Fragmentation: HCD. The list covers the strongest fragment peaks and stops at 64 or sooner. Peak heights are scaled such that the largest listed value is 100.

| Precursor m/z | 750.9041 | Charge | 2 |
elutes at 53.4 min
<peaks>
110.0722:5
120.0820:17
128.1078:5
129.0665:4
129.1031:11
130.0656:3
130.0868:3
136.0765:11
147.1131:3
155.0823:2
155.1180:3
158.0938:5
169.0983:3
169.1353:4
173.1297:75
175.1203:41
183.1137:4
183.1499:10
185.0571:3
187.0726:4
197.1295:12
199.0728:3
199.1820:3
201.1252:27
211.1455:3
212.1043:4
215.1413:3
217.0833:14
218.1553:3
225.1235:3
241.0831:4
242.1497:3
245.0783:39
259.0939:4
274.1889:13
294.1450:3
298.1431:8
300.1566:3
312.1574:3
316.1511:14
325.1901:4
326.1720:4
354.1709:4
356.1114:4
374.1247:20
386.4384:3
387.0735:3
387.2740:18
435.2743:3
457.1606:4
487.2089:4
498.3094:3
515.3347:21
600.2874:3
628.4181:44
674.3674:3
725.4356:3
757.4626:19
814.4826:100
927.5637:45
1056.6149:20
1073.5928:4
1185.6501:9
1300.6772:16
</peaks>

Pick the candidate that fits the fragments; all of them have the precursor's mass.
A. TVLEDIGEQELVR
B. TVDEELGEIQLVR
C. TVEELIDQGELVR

TVDEELGEIQLVR, option B. Matched b and y ions stand at 5 for A, 13 for B and 5 for C.

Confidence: confident, 99%
What each peak is:
- 158.0938: y1-NH3
- 173.1297: a2
- 175.1203: y1
- 183.1137: b2-H2O
- 187.0726: internal-GE
- 201.1252: b2
- 217.0833: internal-DE-CO
- 241.0831: internal-EE-H2O
- 242.1497: internal-IQ
- 245.0783: internal-DE
- 259.0939: internal-EE
- 274.1889: y2
- 298.1431: b3-H2O
- 300.1566: internal-ELG
- 316.1511: b3
- 356.1114: internal-DEE-H2O
- 374.1247: internal-DEE
- 387.2740: y3
- 487.2089: internal-DEEL
- 498.3094: y4-NH3
- 515.3347: y4
- 628.4181: y5
- 757.4626: y6
- 814.4826: y7
- 927.5637: y8
- 1056.6149: y9
- 1185.6501: y10
- 1300.6772: y11